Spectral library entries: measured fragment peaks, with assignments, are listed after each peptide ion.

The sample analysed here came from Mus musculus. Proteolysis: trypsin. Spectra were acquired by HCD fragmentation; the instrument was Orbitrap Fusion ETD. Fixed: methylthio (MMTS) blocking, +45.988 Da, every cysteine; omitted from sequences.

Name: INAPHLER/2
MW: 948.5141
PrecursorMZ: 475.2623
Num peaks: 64
120.081 40
129.103 18
130.086 8
136.076 5
143.118 6
147.113 11
158.093 12 y1-NH3+
171.113 7
173.578 18
175.119 35 y1+
183.113 5
187.144 6
191.118 28
211.109 5 b2-NH3+
214.119 7
215.140 5
219.113 7
223.156 4
228.135 21 b2+
235.120 11
245.126 18
251.152 4
262.152 6
267.150 4
277.657 13 y4++
299.172 3 b3+
301.151 3
305.162 3
322.188 17
326.184 17 y5++
342.142 5
359.169 10
361.246 5
361.701 4 y6++
362.185 4
366.704 5
372.170 4
410.210 3 y7-NH3++
417.247 11 y3+
440.231 6
441.211 7
451.233 9
455.206 6
457.253 11
458.239 13
466.754 3 prec-NH3++
473.215 7
498.304 5
554.305 14 y4+
564.316 10
568.290 5
585.337 15
586.300 4
634.333 4 y5-NH3+
651.359 50 y5+
665.363 30
714.397 6
722.395 22 y6+
732.404 33
780.390 23
819.404 14
836.437 26 y7+
837.414 100
847.408 8
Reliability: 99%

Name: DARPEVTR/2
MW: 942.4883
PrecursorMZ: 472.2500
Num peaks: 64
120.080 14
129.102 77
130.086 16
136.075 9
141.102 6
147.113 17
158.092 16 y1-NH3+
159.076 19 a2+
169.097 9
173.128 16
173.567 8
173.586 17
175.119 71 y1+
187.071 10 b2+
189.087 9
197.128 7
199.180 9
201.123 9
211.118 14
212.139 9
226.118 9
227.101 6
235.118 9
240.135 8
243.110 7
244.165 9
255.145 9
259.141 15 y2-NH3+
274.188 20
301.167 11 y5++
342.149 8
343.174 12 b3+
352.198 15
370.696 6
375.232 10 y3+
385.256 23
387.188 9
390.234 6
407.205 7
414.739 100 y7++
444.269 8
454.272 8
455.256 19
459.268 7
490.227 7
522.316 6
569.270 20 b5+
600.277 12
601.332 71 y5+
603.314 12
605.295 13
606.331 12
627.323 9
668.336 11 b6+
703.391 69
717.416 14
728.357 14
741.401 7
744.428 11
769.382 7 b7+
794.493 7
797.356 8
844.418 9
845.461 13
Reliability: 98%

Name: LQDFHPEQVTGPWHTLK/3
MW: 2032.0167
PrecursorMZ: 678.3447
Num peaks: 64
129.102 29 y1-H2O+
130.086 17 y1-NH3+
131.117 46
147.112 43 y1+
173.578 33
183.149 50
188.073 18
211.144 24
225.123 16 b2-NH3+
233.095 37
242.150 37 b2+
261.090 22
285.134 19 internal FH
317.219 20
325.188 17
355.161 24 internal PEQ
357.177 16 b3+
361.245 24 y3+
382.152 16
391.230 30
400.162 48 internal DFH
416.288 14
419.733 12 y7++
458.298 14
470.254 12 y8++
483.202 17
498.231 12 b8++
498.306 27 y4+
511.198 22
528.225 12 internal QDFH
539.817 13
544.348 17
548.332 100
579.274 18
613.311 18 a5+
641.308 34 b5+
657.434 16
696.871 21 y12++
754.316 29
765.401 15 y13++
766.449 19
771.475 23
779.438 13
781.440 39 y6+
820.450 13 y7-H2O+
838.462 67 y7+
865.355 15
867.398 22 b7+
885.518 91
896.456 36 y15++
921.497 14 y8-H2O+
939.509 64 y8+
951.967 32 y16-NH3++
960.475 12 y16++
966.463 12
995.466 40 b8+
998.603 30
1038.578 19 y9+
1094.529 14 b9+
1095.656 62
1149.613 16 y10-NH3+
1374.729 12 y12-H2O+
1375.723 15 y12-NH3+
1392.739 73 y12+
Reliability: 99%